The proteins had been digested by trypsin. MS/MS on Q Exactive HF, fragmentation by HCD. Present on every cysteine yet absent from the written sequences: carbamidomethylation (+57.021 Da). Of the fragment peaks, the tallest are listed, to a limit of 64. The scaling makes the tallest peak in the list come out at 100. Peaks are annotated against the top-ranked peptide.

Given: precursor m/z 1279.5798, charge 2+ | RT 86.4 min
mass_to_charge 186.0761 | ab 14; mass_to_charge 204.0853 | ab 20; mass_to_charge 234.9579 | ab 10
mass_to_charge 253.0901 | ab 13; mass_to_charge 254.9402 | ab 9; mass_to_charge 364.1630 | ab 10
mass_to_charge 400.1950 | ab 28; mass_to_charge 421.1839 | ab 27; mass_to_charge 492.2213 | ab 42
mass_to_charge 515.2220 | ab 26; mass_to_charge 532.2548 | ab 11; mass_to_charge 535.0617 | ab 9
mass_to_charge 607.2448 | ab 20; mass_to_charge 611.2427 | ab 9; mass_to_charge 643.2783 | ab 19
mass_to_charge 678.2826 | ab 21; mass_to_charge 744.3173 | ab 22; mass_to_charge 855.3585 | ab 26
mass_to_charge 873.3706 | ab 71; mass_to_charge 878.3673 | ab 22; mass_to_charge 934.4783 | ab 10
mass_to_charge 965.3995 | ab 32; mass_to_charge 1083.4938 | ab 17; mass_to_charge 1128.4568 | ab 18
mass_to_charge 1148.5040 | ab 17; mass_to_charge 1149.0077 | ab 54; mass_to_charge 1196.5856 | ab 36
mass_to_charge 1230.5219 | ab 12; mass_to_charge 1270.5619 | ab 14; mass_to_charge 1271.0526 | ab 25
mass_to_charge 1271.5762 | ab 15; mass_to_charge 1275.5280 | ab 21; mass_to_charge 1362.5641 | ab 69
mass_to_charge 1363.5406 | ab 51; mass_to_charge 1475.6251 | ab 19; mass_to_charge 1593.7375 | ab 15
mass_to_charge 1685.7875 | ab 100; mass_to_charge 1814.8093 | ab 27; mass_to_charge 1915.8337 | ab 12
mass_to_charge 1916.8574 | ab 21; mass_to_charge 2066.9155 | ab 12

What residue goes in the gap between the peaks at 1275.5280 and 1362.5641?
The spacing comes out at 87.0361. That corresponds to serine (S), residue mass 87.0320.

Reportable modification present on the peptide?
Nope.

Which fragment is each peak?
253.0901 int. HD | 364.1630 y3+ | 400.1950 b3+ | 421.1839 y4+ | 492.2213 y5+ | 515.2220 b4+ | 607.2448 y6+ | 643.2783 b5+ | 678.2826 y7+ | 744.3173 b6+ | 855.3585 b7-H2O+ | 873.3706 b7+ | 878.3673 y9+ | 965.3995 y10+ | 1083.4938 b9+ | 1128.4568 y11+ | 1148.5040 y21++ | 1196.5856 b10+ | 1270.5619 precursor-H2O++ | 1271.0526 precursor-NH3++ | 1275.5280 y12+ | 1362.5641 y13+ | 1475.6251 y14+ | 1593.7375 b13+ | 1685.7875 y16+ | 1814.8093 y17+ | 1915.8337 y18+ | 2066.9155 b18+

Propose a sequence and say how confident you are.
VYHDQTEPLISFYSAEADAGGCK
Conf.: near certain, 99%
Also possible: nothing close

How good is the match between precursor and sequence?
A theoretical m/z of 1279.5788 puts the error at +0.8 ppm.

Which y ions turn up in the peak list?
y3, y4, y5, y6, y7, y9, y10, y11, y12, y13, y14, y16, y17, y18 and y21.

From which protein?
Adenylate kinase (adk, A0A9E4U0F0, Candidatus Thiodiazotropha), residues 170 to 192.

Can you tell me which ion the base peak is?
That's y16+ at m/z 1685.7875, in other words the last 16 residues (PLISFYSAEADAGGCK), charge 1+.